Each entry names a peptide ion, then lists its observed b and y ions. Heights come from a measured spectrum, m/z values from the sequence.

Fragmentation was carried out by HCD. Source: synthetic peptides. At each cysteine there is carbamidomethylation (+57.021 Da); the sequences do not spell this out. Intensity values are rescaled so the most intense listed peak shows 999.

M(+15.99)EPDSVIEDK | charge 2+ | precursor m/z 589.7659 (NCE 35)
147.11[160] y_1
262.14[360] y_2
277.09[300] b_2
391.18[220] y_3
451.73[220] y_8(2+)
504.27[360] y_4
603.33[90] y_5
690.37[300] y_6
805.39[230] y_7
902.45[999] y_8
1031.49[40] y_9

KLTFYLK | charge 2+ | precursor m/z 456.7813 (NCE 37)
147.11[999] y_1
242.19[333] b_2
260.20[897] y_2
343.23[51] b_3
423.26[641] y_3
490.30[128] b_4
570.33[231] y_4
653.37[103] b_5
671.38[487] y_5
766.45[51] b_6
784.46[333] y_6

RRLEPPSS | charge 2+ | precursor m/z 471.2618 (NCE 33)
278.17[182] b_4(2+)
290.13[272] y_3
313.21[45] b_2
326.70[182] b_5(2+)
375.22[136] b_6(2+)
387.19[999] y_4
418.74[182] b_7(2+)
426.29[136] b_3
555.34[409] b_4

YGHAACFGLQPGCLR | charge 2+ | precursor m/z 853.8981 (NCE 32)
175.12[120] y_1
288.20[20] y_2
358.15[819] b_3
429.19[430] b_4
500.23[320] b_5
505.26[20] y_4
602.31[999] y_5
660.26[190] b_6
730.37[220] y_6
743.86[509] y_13(2+)
772.37[90] y_14(2+)
807.32[110] b_7
843.45[120] y_7
864.35[80] b_8
900.47[559] y_8
977.43[140] b_9
1047.54[480] y_9
1105.49[260] b_10
1207.57[679] y_10
1278.61[879] y_11
1349.65[619] y_12